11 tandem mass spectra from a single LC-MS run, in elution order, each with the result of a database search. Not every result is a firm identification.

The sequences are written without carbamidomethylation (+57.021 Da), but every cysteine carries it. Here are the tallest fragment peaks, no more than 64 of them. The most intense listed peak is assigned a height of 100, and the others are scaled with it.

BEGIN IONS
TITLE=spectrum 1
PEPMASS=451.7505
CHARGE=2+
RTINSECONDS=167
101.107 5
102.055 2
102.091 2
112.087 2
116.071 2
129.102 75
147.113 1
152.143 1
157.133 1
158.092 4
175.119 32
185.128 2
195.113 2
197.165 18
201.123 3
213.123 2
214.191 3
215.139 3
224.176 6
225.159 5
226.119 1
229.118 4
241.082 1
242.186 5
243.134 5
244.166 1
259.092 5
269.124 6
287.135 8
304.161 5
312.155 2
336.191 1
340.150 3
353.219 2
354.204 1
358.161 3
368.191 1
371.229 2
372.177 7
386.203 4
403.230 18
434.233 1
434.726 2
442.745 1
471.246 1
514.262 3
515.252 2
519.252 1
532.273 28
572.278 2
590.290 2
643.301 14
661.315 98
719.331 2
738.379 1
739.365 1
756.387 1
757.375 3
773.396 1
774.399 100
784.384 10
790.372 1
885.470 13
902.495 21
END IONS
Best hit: KLEEVER (almost certain, 99%)
What each peak is: y1 = 175.119 | y2 = 304.161 | y3 = 403.230 | y4 = 532.273 | y5 = 661.315 | y6 = 774.399 | b2 = 242.186 | b3 = 371.229 | y1-NH3 = 158.092 | y2-NH3 = 287.135 | y3-NH3 = 386.203 | y4-H2O = 514.262 | y5-H2O = 643.301 | y6-H2O = 756.387 | y6-NH3 = 757.375 | b2-H2O = 224.176 | b2-NH3 = 225.159 | b3-H2O = 353.219 | b3-NH3 = 354.204 | a1 = 101.107 | a2 = 214.191 | precursor-H2O^2 = 442.745 | precursor = 902.495 | int. EV-CO = 201.123 | int. LE-CO = 215.139 | int. EV = 229.118 | int. EE-H2O = 241.082 | int. LE = 243.134 | int. EE = 259.092 | int. EEV-H2O = 340.150 | int. EEV = 358.161 | int. LEE = 372.177 | int. LEEV = 471.246 | imm E = 102.055 | imm R-NH3 = 112.087

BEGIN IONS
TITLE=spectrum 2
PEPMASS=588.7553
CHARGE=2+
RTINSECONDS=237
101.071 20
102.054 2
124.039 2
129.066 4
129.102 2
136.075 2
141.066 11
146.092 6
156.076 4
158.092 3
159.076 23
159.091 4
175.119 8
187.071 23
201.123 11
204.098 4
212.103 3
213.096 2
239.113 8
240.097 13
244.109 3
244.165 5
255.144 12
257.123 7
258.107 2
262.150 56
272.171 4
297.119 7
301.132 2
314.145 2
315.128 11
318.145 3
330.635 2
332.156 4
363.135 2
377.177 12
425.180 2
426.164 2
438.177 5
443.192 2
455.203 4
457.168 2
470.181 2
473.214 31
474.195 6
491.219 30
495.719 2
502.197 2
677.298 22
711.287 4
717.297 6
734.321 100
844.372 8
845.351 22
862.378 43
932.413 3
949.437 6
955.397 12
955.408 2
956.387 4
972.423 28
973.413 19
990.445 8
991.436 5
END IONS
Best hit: GEQQGWNDSR (almost certain, 99%)
What each peak is: y1 = 175.119 | y2 = 262.150 | y3 = 377.177 | y4 = 491.219 | y5 = 677.298 | y6 = 734.321 | y7 = 862.378 | y8 = 990.445 | y8^2 = 495.719 | b2 = 187.071 | b3 = 315.128 | b4 = 443.192 | y1-NH3 = 158.092 | y4-H2O = 473.214 | y4-NH3 = 474.195 | y6-NH3 = 717.297 | y7-H2O = 844.372 | y7-NH3 = 845.351 | y8-H2O = 972.423 | y8-NH3 = 973.413 | b3-H2O = 297.119 | b4-H2O = 425.180 | b4-NH3 = 426.164 | a2 = 159.076 | int. EQ-H2O = 240.097 | int. GW = 244.109 | int. QQ = 257.123 | int. EQ = 258.107 | int. QQG = 314.145 | imm Q = 101.071 | imm E = 102.054 | imm W = 159.091

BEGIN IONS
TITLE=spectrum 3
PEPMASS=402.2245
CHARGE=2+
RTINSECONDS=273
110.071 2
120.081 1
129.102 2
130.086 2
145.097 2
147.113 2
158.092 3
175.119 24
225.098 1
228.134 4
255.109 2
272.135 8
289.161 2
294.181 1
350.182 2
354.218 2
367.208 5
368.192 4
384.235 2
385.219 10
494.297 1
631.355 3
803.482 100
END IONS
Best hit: TAHSLFK (highly likely, 90%)
What each peak is: y1 = 147.113 | y2 = 294.181 | y4 = 494.297 | y5 = 631.355 | y1-H2O = 129.102 | y1-NH3 = 130.086 | a2 = 145.097 | imm H = 110.071 | imm F = 120.081

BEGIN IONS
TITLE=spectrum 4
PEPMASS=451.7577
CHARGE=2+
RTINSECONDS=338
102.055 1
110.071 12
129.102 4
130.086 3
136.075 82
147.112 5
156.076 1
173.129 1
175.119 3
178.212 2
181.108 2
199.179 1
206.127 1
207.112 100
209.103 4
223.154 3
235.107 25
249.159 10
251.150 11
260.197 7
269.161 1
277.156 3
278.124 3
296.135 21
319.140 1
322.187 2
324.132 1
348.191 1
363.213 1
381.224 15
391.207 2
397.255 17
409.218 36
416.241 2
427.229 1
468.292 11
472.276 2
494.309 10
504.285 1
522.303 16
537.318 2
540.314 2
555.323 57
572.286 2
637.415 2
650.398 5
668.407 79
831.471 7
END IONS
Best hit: AYLSAHLK (almost certain, 99%)
What each peak is: y1 = 147.112 | y2 = 260.197 | y3 = 397.255 | y4 = 468.292 | y5 = 555.323 | y6 = 668.407 | y7 = 831.471 | y7^2 = 416.241 | b2 = 235.107 | b3 = 348.191 | y1-H2O = 129.102 | y1-NH3 = 130.086 | y5-H2O = 537.318 | y5-H2O^2 = 269.161 | y6-H2O = 650.398 | a2 = 207.112 | int. AH-CO = 181.108 | int. AH = 209.103 | int. HL-CO = 223.154 | int. YL-CO = 249.159 | int. HL = 251.150 | int. YL = 277.156 | int. SAH-H2O = 278.124 | int. SAH = 296.135 | int. AHL = 322.187 | int. LSAH = 409.218 | imm H = 110.071 | imm Y = 136.075

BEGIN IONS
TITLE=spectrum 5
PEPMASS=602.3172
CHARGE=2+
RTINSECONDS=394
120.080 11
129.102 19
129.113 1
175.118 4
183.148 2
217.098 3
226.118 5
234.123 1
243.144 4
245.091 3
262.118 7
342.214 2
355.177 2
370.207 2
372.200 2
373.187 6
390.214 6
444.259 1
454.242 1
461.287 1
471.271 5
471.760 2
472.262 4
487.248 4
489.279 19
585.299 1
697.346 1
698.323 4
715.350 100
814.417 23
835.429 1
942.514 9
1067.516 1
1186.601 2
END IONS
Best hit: FNKVPEWQR (almost certain, 99%)
What each peak is: y1 = 175.118 | y5 = 715.350 | y6 = 814.417 | y7 = 942.514 | y7^2 = 471.760 | b2 = 262.118 | b3 = 390.214 | b4 = 489.279 | y5-H2O = 697.346 | y5-NH3 = 698.323 | b2-NH3 = 245.091 | b3-H2O = 372.200 | b3-NH3 = 373.187 | b4-H2O = 471.271 | a2 = 234.123 | a4 = 461.287 | int. NK = 243.144 | int. NKV = 342.214 | imm F = 120.080 | imm R = 129.113

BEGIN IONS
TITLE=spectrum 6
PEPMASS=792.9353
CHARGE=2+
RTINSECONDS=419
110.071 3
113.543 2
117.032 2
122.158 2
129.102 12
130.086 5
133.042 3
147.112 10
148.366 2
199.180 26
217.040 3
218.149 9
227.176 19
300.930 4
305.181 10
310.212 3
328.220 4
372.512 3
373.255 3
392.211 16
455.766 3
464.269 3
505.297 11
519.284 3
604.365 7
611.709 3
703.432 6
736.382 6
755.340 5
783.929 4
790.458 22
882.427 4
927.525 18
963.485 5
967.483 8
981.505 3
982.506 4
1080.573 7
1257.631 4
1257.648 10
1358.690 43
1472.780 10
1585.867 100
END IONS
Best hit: ILTSDQHSVVISSAK (almost certain, 99%)
What each peak is: y1 = 147.112 | y2 = 218.149 | y3 = 305.181 | y4 = 392.211 | y5 = 505.297 | y6 = 604.365 | y7 = 703.432 | y8 = 790.458 | y9 = 927.525 | y9^2 = 464.269 | y12 = 1257.648 | y13 = 1358.690 | y14^2 = 736.382 | b2 = 227.176 | b3 = 328.220 | b8 = 882.427 | b9 = 981.505 | b10 = 1080.573 | y1-H2O = 129.102 | y1-NH3 = 130.086 | y10-H2O^2 = 519.284 | b3-H2O = 310.212 | b9-H2O = 963.485 | a2 = 199.180 | precursor-H2O^2 = 783.929 | imm H = 110.071 | b9 M+1 = 982.506

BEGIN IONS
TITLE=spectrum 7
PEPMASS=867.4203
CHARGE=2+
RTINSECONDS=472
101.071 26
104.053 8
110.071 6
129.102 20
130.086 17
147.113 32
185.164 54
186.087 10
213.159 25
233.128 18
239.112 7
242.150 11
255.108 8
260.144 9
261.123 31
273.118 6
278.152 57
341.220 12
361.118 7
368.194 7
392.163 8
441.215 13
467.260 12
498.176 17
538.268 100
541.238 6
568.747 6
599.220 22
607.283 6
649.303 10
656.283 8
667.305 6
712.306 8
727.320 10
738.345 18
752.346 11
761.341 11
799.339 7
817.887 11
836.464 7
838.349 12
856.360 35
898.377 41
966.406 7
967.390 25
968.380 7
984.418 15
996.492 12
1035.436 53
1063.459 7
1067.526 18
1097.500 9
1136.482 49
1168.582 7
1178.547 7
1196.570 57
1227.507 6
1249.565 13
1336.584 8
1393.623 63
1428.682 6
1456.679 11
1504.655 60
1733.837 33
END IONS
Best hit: VLQGSITHCAEPYMK (almost certain, 99%)
What each peak is: y1 = 147.113 | y2 = 278.152 | y3 = 441.215 | y4 = 538.268 | y5 = 667.305 | y6 = 738.345 | y7 = 898.377 | y8 = 1035.436 | y9 = 1136.482 | y9^2 = 568.747 | y10 = 1249.565 | y12 = 1393.623 | y13^2 = 761.341 | y14^2 = 817.887 | b2 = 213.159 | b3 = 341.220 | b8 = 836.464 | b9 = 996.492 | b10 = 1067.526 | b11 = 1196.570 | b13 = 1456.679 | y1-H2O = 129.102 | y1-NH3 = 130.086 | y2-H2O = 260.144 | y2-NH3 = 261.123 | y5-H2O = 649.303 | y13-NH3 = 1504.655 | b5-H2O = 467.260 | b11-H2O = 1178.547 | a2 = 185.164 | a11 = 1168.582 | a13 = 1428.682 | precursor = 1733.837 | int. QG = 186.087 | int. TH = 239.112 | int. LQ = 242.150 | int. QGS-H2O = 255.108 | int. QGS = 273.118 | int. CAE = 361.118 | int. PYM = 392.163 | int. HCAE = 498.176 | imm Q = 101.071 | imm M = 104.053 | imm H = 110.071

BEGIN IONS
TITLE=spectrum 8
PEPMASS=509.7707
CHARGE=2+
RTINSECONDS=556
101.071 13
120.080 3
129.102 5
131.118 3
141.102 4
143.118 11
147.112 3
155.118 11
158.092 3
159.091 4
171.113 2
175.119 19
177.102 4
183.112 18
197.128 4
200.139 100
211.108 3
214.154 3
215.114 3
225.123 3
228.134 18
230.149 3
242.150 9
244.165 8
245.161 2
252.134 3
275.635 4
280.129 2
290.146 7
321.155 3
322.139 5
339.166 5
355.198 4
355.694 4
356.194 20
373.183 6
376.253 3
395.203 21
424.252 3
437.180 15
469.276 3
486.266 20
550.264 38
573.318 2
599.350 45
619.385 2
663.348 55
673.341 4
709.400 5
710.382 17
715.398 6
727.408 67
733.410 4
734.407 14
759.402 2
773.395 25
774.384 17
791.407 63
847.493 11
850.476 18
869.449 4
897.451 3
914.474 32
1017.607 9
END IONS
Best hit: NLQLLM(+15.99)DR (almost certain, 99%)
What each peak is: y1 = 175.119 | y2 = 290.146 | y3 = 437.180 | y4 = 550.264 | y4^2 = 275.635 | y5 = 663.348 | y6 = 791.407 | b2 = 228.134 | b3 = 356.194 | b4 = 469.276 | y1-NH3 = 158.092 | y3-CH4SO = 373.183 | y4-CH4SO = 486.266 | y5-CH4SO = 599.350 | y6-CH4SO = 727.408 | y6-H2O = 773.395 | y6-NH3 = 774.384 | b2-NH3 = 211.108 | b3-NH3 = 339.166 | a2 = 200.139 | int. LQ-CO = 214.154 | int. LQ = 242.150 | imm Q = 101.071

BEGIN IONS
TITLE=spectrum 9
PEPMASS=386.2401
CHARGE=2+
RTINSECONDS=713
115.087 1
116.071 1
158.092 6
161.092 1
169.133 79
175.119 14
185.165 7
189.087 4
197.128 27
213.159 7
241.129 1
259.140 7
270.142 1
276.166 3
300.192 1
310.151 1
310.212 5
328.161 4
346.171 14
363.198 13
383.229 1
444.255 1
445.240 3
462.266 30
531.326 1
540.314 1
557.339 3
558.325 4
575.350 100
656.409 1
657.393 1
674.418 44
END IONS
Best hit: PVLVSTR (about even, 55%); VPLVSTR (less likely, 15%)
What each peak is for the leading candidate: y1 = 175.119 | y2 = 276.166 | y3 = 363.198 | y4 = 462.266 | y5 = 575.350 | y6 = 674.418 | b2 = 197.128 | b3 = 310.212 | y1-NH3 = 158.092 | y2-NH3 = 259.140 | y3-NH3 = 346.171 | y4-H2O = 444.255 | y4-NH3 = 445.240 | y5-H2O = 557.339 | y5-NH3 = 558.325 | y6-H2O = 656.409 | y6-NH3 = 657.393 | a2 = 169.133 | int. ST-CO = 161.092 | int. VL-CO = 185.165 | int. ST = 189.087 | int. VL = 213.159 | int. LVS = 300.192

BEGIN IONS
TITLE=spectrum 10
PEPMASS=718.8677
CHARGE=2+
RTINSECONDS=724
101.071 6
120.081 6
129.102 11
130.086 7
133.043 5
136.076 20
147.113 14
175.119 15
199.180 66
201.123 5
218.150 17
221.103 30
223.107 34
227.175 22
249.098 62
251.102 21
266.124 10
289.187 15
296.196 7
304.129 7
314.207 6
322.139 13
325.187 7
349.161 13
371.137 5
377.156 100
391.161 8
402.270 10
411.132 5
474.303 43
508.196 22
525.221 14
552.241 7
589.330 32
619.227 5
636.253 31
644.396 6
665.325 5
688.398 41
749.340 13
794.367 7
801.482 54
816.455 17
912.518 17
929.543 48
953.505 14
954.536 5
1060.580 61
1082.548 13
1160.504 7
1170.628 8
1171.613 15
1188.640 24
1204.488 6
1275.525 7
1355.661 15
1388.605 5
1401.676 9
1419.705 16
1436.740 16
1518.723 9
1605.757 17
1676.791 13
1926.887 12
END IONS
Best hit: (-17.03)-QHQMQLVDSIVR (almost certain, 99%)
What each peak is: y1 = 175.119 | y4 = 474.303 | y5 = 589.330 | y6 = 688.398 | y7 = 801.482 | y8 = 929.543 | y9 = 1060.580 | y10 = 1188.640 | b2 = 249.098 | b3 = 377.156 | b4 = 508.196 | b5 = 636.253 | b6 = 749.340 | y8-NH3 = 912.518 | y10-H2O = 1170.628 | y10-NH3 = 1171.613 | b5-NH3 = 619.227 | a2 = 221.103 | a3 = 349.161 | int. SI = 201.123 | int. HQ = 266.124 | int. HQMQ = 525.221 | imm Q = 101.071

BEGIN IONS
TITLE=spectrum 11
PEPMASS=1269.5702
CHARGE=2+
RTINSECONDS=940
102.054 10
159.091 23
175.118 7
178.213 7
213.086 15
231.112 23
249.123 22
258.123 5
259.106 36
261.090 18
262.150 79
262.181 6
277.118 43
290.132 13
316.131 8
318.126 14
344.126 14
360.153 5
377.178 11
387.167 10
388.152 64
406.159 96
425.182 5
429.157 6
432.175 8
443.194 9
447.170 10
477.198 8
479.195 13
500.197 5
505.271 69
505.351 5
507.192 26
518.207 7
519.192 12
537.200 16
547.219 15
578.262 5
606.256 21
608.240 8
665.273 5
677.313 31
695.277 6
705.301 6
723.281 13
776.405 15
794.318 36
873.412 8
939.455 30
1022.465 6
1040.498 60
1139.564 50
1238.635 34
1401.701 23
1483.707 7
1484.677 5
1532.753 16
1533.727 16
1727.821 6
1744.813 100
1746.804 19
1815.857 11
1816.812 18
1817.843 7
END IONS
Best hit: EFEMWAPDMYVVTYVGDKDSR (almost certain, 99%)
What each peak is: y1 = 175.118 | y2 = 262.150 | y3 = 377.178 | y4 = 505.271 | y6 = 677.313 | y8 = 939.455 | y9 = 1040.498 | y10 = 1139.564 | y11 = 1238.635 | y12 = 1401.701 | y13 = 1532.753 | y15 = 1744.813 | y16 = 1815.857 | b2 = 277.118 | b3 = 406.159 | b4 = 537.200 | b5 = 723.281 | b6 = 794.318 | y3-NH3 = 360.153 | b2-H2O = 259.106 | b3-H2O = 388.152 | b4-H2O = 519.192 | a1 = 102.054 | a2 = 249.123 | int. PD = 213.086 | int. WA = 258.123 | int. EM = 261.090 | int. MW-CO = 290.132 | int. MW = 318.126 | int. PDM = 344.126 | int. EMW-H2O = 429.157 | int. EMW = 447.170 | int. PDMY = 507.192 | int. EMWA = 518.207 | int. PDMYV = 606.256 | imm W = 159.091

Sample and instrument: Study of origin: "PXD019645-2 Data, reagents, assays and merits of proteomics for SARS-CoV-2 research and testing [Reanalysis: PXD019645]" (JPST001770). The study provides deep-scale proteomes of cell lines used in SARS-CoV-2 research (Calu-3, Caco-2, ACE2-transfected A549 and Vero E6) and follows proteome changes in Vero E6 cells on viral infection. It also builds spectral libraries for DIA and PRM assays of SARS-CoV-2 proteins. Proteolysis: trypsin. For these measurements the instrument was Orbitrap Fusion Lumos.